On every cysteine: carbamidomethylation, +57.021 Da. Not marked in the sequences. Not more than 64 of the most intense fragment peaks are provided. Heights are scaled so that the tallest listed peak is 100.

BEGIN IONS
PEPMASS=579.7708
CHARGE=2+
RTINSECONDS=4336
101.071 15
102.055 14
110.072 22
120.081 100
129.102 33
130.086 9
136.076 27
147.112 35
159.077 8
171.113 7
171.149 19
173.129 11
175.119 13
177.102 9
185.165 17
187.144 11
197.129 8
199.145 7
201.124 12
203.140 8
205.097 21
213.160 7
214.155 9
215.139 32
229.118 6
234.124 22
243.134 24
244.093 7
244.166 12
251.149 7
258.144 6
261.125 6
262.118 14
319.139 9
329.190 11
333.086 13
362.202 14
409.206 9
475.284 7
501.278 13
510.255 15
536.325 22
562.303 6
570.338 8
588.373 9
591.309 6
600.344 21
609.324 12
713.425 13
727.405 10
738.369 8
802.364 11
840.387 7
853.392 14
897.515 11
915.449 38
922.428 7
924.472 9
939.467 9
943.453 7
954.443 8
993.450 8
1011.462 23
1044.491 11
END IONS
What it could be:
  FGTDEVTFDK 99%
Molecular formula: C52H75N11O19
Bond coverage: 8 of 9
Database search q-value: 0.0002
Neutral mass: 1157.527 Da
Residues the ladder does not order: F8-D9
Explained peaks: Imm-E 102.055 | Imm-F 120.081 | y1-H2O 129.102 | y1-NH3 130.086 | y1 147.112 | a2 177.102 | b2 205.097 | y3 409.206 | y4 510.255 | y5-H2O 591.309 | y5 609.324 | y6 738.369 | y7 853.392 | y8 954.443 | y9-H2O 993.450 | y9 1011.462

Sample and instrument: The peptides come from proteins digested with trypsin. Ion dissociation was performed by HCD.